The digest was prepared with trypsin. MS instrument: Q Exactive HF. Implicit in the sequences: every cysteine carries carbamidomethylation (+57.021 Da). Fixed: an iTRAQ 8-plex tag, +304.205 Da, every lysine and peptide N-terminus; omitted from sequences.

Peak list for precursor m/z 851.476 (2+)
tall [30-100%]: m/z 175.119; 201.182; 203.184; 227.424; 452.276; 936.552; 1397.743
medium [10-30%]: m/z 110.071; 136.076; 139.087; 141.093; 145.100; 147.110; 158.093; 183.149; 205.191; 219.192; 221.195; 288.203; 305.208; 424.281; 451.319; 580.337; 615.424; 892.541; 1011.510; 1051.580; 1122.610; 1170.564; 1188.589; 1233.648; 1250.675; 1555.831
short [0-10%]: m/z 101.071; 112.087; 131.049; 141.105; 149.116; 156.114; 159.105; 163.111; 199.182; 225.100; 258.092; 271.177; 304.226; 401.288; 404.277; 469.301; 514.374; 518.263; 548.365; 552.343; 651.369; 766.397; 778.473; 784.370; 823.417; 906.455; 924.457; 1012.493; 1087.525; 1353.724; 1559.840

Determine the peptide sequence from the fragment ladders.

Charge 2+ and m/z 851.476 put the neutral mass of the precursor at 1700.937 Da.

The y series is read from the C-terminus and starts from water plus a proton (19.018):
y1 175.119: +156.101 = R
y2 288.203: +113.084 = L/I
y3 401.288: +113.085 = L/I
y4 514.374: +113.086 = L/I
y5 615.424: +101.050 = T
y6 778.473: +163.049 = Y
y8 936.552: +158.079 = possibly A + S, or G + T
y9 1051.580: +115.028 = D
y10 1122.610: +71.030 = A
y11 1250.675: +128.065 = Q
End of the y ladder to MH+: 451.27 = F with the terminal +304.21

b-ion series, N-terminus onward, starting at 1.007 (a proton):
b1 452.276: +451.269 = F with the terminal +304.21
b2 580.337: +128.061 = Q
b3 651.369: +71.032 = A
b4 766.397: +115.028 = D
b5 823.417: +57.020 = G
b6 924.457: +101.040 = T
b7 1087.525: +163.068 = Y
b8 1188.589: +101.064 = T

FQADGTYTLIIR is the matched peptide, and its calculated mass is 1700.940 Da. Note that the steps do not separate L from I.

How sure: 0.99
Peaks accounted for:
- 936.552: y8+
- 1397.743: b10-NH3+
- 175.119: y1+
- 452.276: b1+
- 1250.675: y11+
- 1122.610: y10+
- 136.076: imm Y
- 424.281: a1+
- 1051.580: y9+
- 1233.648: y11-NH3+
- 580.337: b2+
- 1170.564: b8-H2O+
- 158.093: y1-NH3+
- 1188.589: b8+
- 288.203: y2+
- 615.424: y5+
- 778.473: y6+
- 271.177: y2-NH3+
- 924.457: b6+
- 514.374: y4+
- 101.071: imm Q
- 906.455: b6-H2O+
- 651.369: b3+
- 401.288: y3+
- 112.087: imm R-NH3
- 766.397: b4+
- 552.343: a2+
- 1087.525: b7+
- 823.417: b5+